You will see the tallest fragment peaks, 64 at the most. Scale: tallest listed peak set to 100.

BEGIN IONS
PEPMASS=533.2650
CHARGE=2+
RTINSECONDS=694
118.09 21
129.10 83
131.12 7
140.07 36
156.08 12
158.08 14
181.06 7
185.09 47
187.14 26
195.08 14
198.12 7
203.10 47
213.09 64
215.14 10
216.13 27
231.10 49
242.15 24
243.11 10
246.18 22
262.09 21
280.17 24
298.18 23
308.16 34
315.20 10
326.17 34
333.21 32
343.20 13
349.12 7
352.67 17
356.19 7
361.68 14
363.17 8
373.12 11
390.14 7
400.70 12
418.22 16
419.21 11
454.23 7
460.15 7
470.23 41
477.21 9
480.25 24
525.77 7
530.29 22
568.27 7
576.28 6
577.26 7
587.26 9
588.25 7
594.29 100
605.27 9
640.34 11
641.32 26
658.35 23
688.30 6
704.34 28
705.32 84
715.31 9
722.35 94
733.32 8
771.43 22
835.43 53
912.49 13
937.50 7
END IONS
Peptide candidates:
- ETIQNM[+15.9949]SKV (prob. 99%)
Modified residues: oxidation on M6
Molecular formula: C43H76N12O17S
Theoretical neutral mass: 1064.5172 Da
Bonds covered: 7 of 8
Species: Homo sapiens
Neutral mass: 1064.515 Da
Order not fixed by the main ion series: E1-T2
Peak annotations: 118.09 = y1; 246.18 = y2; 333.21 = y3; 480.25 = y4; 594.29 = y5; 722.35 = y6; 361.68 = y6²⁺; 835.43 = y7; 418.22 = y7²⁺; 231.10 = b2; 733.32 = b6; 315.20 = y3-H2O; 530.29 = y5-CH4SO; 576.28 = y5-H2O; 577.26 = y5-NH3; 658.35 = y6-CH4SO; 704.34 = y6-H2O; 705.32 = y6-NH3; 352.67 = y6-H2O²⁺; 771.43 = y7-CH4SO; 213.09 = b2-H2O; 326.17 = b3-H2O; 454.23 = b4-H2O; 568.27 = b5-H2O; 715.31 = b6-H2O; 203.10 = a2; 187.14 = internal-TI-CO; 198.12 = internal-SK-H2O; 215.14 = internal-TI; 216.13 = internal-SK; 242.15 = internal-IQ; 243.11 = internal-QN; 262.09 = internal-NM[+15.9949]; 343.20 = internal-TIQ; 349.12 = internal-NM[+15.9949]S; 356.19 = internal-IQN; 363.17 = internal-M[+15.9949]SK; 390.14 = internal-QNM[+15.9949]; 477.21 = internal-NM[+15.9949]SK

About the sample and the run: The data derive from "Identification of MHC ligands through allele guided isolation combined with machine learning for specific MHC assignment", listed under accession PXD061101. The origin of the sample is Homo sapiens. The study tests how the acetonitrile concentration used to elute MHC class I ligands from C18 cartridges changes which ligands are recovered, including modified peptides and allele-specific ligands. Immunoprecipitated MHC eluates from one cell line lysate were split and eluted with 5%, 20%, 35%, 50% acetonitrile or a sequential mix. The data also support a new MHC class I ligand prediction algorithm. Experimental condition: strain: LP-1; material: cell line MHC class I immunopeptides; extract: 50% acetonitrile C18 elution. Digestion: none; peptides measured without protease treatment. Precursors were fragmented using HCD; instrument: Q Exactive.